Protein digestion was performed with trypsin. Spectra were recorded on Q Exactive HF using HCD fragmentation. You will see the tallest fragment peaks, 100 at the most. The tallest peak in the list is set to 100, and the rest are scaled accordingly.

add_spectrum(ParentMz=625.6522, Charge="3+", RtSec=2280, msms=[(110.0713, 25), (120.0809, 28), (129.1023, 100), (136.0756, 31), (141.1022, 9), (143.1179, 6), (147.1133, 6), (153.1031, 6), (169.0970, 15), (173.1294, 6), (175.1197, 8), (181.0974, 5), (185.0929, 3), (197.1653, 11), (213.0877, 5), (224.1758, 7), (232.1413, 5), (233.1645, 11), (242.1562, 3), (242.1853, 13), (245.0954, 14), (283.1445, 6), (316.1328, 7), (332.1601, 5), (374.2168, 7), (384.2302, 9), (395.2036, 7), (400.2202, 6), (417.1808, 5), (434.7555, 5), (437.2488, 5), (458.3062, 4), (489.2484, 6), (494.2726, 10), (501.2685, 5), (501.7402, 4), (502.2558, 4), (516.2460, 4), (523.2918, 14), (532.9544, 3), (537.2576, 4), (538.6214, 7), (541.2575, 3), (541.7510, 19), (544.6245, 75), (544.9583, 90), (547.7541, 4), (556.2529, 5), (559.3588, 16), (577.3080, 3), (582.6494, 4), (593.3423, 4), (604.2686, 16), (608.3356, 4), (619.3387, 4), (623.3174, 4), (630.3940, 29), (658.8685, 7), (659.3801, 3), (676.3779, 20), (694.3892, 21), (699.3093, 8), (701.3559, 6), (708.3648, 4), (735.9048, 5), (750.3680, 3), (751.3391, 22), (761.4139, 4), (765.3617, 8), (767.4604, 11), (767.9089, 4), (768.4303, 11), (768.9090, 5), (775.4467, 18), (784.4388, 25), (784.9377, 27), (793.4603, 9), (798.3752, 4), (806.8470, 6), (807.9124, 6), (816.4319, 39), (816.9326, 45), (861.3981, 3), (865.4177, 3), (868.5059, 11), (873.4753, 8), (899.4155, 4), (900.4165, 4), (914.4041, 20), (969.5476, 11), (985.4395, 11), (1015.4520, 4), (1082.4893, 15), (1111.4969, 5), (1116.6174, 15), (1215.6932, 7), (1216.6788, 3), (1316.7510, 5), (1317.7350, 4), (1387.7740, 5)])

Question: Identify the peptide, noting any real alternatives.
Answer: VSHAVVTVPAYFN(deam)DAQR - 0.99

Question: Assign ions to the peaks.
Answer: 110.07 Imm-H, 120.08 Imm-F, 136.08 Imm-Y, 169.10 b(2)-H2O, 175.12 y(1), 332.16 int PAY, 374.22 y(3), 395.20 b(4), 489.25 y(4), 494.27 b(5), 541.75 y(9) 2+, 593.34 b(6), 604.27 y(5), 676.38 b(7)-H2O, 694.39 b(7), 751.34 y(6), 775.45 b(8)-H2O, 793.46 b(8), 914.40 y(7), 985.44 y(8), 1082.49 y(9)